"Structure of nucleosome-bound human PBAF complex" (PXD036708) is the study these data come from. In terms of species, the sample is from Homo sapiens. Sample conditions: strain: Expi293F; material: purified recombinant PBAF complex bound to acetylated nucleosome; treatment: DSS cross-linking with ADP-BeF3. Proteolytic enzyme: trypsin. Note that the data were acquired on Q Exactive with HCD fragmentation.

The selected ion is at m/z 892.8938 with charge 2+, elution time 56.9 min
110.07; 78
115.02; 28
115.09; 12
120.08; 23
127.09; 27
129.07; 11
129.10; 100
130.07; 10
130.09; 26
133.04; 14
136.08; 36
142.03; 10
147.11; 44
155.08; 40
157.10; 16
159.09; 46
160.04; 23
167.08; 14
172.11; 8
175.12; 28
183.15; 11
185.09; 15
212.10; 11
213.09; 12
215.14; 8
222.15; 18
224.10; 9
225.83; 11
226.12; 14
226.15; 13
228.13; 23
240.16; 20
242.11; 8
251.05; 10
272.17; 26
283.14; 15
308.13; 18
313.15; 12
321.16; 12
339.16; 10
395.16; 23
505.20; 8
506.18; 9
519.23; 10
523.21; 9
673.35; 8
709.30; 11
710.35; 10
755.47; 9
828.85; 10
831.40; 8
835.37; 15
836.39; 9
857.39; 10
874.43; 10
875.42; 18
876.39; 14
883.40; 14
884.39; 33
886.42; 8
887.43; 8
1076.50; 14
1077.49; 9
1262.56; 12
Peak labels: -
Match: unknown